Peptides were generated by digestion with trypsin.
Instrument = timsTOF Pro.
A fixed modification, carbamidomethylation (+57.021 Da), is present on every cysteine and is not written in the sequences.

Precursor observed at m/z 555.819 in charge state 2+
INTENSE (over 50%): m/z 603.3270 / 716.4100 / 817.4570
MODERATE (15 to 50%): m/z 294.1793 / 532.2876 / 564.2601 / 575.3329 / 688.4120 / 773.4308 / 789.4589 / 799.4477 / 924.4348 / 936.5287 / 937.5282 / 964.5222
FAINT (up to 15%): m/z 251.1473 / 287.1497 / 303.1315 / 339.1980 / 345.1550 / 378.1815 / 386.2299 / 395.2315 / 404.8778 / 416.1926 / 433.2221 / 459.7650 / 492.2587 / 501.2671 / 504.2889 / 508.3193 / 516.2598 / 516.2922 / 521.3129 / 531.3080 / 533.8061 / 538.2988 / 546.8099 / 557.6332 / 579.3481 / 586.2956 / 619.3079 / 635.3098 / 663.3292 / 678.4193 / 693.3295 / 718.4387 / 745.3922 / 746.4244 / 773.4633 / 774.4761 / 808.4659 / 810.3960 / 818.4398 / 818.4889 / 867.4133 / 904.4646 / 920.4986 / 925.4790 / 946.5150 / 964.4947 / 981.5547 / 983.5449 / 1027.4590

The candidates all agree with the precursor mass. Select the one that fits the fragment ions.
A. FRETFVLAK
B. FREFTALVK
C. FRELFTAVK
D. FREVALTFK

D fits best.

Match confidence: 0.99
Explained peaks: b2-NH3 = 287.15 | y2 = 294.18 | y3 = 395.23 | b3-NH3 = 416.19 | b3 = 433.22 | y4 = 508.32 | b4 = 532.29 | p-H2O++ = 546.81 | a5 = 575.33 | y5 = 579.35 | b5-NH3 = 586.30 | b5 = 603.33 | y6 = 678.42 | a6 = 688.41 | b6 = 716.41 | y7-H2O = 789.46 | b7-H2O = 799.45 | b7 = 817.46 | a8 = 936.53 | a8 M+1 = 937.53 | b8-H2O = 946.52 | b8 = 964.52
Likely also present: STGGFVWACK, 2+, precursor 556.76. Ions: b4 = 303.13 | y3 = 378.18 | y4 = 564.26 | y5 = 663.33 | y6 = 810.40 | y7 = 867.41 | y8 = 924.43